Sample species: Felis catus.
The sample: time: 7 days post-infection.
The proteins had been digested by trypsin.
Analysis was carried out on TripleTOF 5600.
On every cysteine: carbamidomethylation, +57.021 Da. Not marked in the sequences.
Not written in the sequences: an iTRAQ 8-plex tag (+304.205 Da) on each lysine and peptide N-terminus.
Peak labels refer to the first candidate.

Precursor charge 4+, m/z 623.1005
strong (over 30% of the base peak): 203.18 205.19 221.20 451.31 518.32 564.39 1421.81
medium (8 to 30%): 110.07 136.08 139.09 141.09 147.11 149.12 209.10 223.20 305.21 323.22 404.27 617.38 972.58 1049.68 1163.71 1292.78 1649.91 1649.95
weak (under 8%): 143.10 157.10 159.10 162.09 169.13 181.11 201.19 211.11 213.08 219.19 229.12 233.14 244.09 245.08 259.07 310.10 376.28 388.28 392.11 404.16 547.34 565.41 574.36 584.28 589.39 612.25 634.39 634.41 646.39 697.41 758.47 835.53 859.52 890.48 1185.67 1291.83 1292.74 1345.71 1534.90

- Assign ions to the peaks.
    451.31 y1 +K
  564.39 y2 +L
  404.27 b1 +V
  518.32 b2 +N
  617.38 b3 +V
  1049.68 b4 +K
  1163.71 b5 +N
  1292.78 b6 +E
  1421.81 b7 +E
  1534.90 b8 +I
  1649.95 b9 +D
  376.28 a1
  589.39 a3
  392.11 internal DEM(+15.99)

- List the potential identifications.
  VNVKNEEIDEM(+15.99)LK, 99%